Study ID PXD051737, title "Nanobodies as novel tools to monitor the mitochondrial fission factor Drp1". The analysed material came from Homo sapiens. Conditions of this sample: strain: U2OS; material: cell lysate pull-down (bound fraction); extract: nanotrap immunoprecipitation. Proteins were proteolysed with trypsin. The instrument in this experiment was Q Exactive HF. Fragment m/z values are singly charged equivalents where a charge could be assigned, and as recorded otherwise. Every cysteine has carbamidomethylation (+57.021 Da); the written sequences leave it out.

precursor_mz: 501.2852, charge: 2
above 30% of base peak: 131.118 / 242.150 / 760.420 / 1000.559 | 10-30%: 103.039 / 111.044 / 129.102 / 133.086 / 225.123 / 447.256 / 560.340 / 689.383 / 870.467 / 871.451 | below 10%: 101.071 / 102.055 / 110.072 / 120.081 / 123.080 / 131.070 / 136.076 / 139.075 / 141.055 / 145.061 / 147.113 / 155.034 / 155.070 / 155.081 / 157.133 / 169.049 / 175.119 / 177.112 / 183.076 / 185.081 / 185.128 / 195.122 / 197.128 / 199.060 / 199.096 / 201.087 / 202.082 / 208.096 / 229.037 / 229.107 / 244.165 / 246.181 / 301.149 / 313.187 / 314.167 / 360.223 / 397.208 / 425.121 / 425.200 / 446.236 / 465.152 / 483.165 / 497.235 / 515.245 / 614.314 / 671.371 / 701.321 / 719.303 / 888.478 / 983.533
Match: LQAEISNVK [99%]
Formula: C43H76N12O15 | Theoretical neutral mass: 1000.5553 Da | Precursor mass error: +0.5 ppm | Bonds covered: 8 of 8 | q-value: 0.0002 | Protein: Keratin, type II cytoskeletal 1b (KRT77, Q7Z794) | Location: 392-400 | Taxon: Homo sapiens | Neutral mass: 1000.556 Da | Stretches of unproven order: none
Matched peaks: Imm-Q at 101.071; Imm-E at 102.055; y1-H2O+ at 129.102; y1+ at 147.113; internal AE-H2O at 183.076; internal AE at 201.087; internal SN at 202.082; b2-NH3+ at 225.123; b2+ at 242.150; y2+ at 246.181; internal SNV at 301.149; b3+ at 313.187; y3+ at 360.223; b4-NH3+ at 425.200; y4+ at 447.256; y5+ at 560.340; y6-H2O+ at 671.371; y6+ at 689.383; y7+ at 760.420; y8-H2O+ at 870.467; y8-NH3+ at 871.451; y8+ at 888.478